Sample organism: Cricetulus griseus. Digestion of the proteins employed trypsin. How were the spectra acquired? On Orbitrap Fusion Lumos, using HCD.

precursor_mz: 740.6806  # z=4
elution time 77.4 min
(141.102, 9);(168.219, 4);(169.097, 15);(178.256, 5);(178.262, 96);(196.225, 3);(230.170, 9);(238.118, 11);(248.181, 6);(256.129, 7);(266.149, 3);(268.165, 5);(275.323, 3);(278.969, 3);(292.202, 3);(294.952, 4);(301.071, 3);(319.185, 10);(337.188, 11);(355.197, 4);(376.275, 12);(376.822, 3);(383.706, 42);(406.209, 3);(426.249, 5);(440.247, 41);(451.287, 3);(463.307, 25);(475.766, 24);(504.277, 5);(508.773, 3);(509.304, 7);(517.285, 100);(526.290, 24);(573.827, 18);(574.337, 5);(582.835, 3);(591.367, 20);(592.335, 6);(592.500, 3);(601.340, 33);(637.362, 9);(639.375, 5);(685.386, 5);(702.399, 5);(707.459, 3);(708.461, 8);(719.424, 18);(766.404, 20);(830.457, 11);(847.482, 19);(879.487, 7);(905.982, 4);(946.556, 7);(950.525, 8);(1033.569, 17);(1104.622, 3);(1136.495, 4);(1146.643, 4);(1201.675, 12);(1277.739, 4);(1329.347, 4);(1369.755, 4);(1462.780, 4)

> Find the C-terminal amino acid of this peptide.
K = lysine.

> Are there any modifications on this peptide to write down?
Yes, as follows: a TMT 6/10/11-plex tag on the N-terminus and a TMT 6/10/11-plex tag on K24.

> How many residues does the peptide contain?
The peptide is 24 residues long.

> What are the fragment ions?
y1 +K(+229.16) 376.28, y2 +S 463.31, y3 +Q 591.37, y4 +Q 719.42, y5 +Q 847.48, y6 +V 946.56, y8 +AS 1104.62, y9 +P 1201.68, y9^2 601.34, y11 +PA 1369.76, y11^2 685.39, b3 +(+229.16)-HAA 509.30, b4 +Q 637.36, b4^2 319.19, b5 +E 766.40, b5^2 383.71, b6 +L 879.49, b6^2 440.25, b7 +A 950.53, b7^2 475.77, b8^2 +T 526.29, b9^2 +L 582.84, b10 +L 1277.74, b10^2 639.38, y3-NH3 574.34, y4-NH3 702.40, y5-NH3 830.46, y9-H2O^2 592.34, b8-H2O^2 517.29, b9-H2O 1146.64, b9-H2O^2 573.83, internal PA-CO 141.10, internal PA 169.10, internal PAS-H2O 238.12, internal PAS 256.13, internal PAP 266.15, internal PAPA 337.19, internal PASV 355.20, tag ion 230.17

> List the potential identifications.
(+229.16)-HAAQELATLLLSLPAPASVQQQSK(+229.16) - 0.99

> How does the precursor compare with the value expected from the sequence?
theoretical_mz=740.6800; error=+0.8 ppm.

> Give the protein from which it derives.
E3 ubiquitin-protein ligase UBR4 isoform X2 (Ubr4, A0A9J7FF48), residues 2513 to 2536; the same sequence is also encoded elsewhere (other genes: 1).

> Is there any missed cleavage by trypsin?
None were missed.

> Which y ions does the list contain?
y1, y2, y3, y4, y5, y6, y8, y9 and y11.